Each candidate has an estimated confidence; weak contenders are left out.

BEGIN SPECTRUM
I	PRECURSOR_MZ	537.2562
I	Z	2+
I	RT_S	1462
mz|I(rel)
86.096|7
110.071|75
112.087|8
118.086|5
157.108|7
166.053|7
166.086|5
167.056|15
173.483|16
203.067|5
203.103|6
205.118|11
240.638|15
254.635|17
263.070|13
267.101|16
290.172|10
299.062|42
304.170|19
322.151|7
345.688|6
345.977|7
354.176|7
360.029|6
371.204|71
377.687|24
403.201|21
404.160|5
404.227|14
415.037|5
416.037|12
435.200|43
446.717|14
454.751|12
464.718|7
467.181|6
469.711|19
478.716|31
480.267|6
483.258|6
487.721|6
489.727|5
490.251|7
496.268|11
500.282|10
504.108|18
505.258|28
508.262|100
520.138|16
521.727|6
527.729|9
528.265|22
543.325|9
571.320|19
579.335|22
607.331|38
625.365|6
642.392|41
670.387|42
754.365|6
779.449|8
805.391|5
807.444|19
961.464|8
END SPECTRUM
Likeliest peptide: RVDHVM[+15.9949]DSV (confident)
Chemical formula: C43H72N14O16S
Error: +0.7 ppm
Share of listed intensity explained: 52%
Cleavages seen: 6 of 8
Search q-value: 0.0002
From protein: Endonuclease 8-like 3 (NEIL3, Q8TAT5)
Location: 305-313
Organism: Homo sapiens
Observed mass: 1072.498 Da
Residues whose order the peaks leave open: R1-D3
Fragment assignments:
mz,ion
110.071,imm H
112.087,imm R-17
118.086,y1
203.067,internal DS
205.118,y2
254.635,b4(2+)
263.070,internal M[+15.9949]D
304.170,b5(2+)
354.176,b3-17
371.204,b3
377.687,b6(2+)
435.200,b7(2+)
467.181,y4
469.711,b8-18(2+)
478.716,b8(2+)
480.267,a4
490.251,b4-18
505.258,parent-64(2+)
508.262,b4
579.335,a5
607.331,b5
754.365,b6
805.391,b7-64
Probably mixed in: RLTEAVHTM[+15.9949], 2+, precursor 537.27. Ions: y1 166.053, y2 267.101, y3 404.160, b4 500.282, b5 571.320, b6 670.387, b7 807.444

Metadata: Organism of origin: Homo sapiens. Recorded for this sample: run type: fraction series; strain: SK-N-MC expressing HLA-A*02:01; material: cells; health: Ewing sarcoma; treatment: interferon gamma; dose: 100 IU/mL; time: 24 h; extract: HLA class I peptides (bb7.2 immunoprecipitation); fraction: 3. The analysis was done without digesting the sample with a protease. Instrument used: Orbitrap Fusion. Fragmentation used: HCD.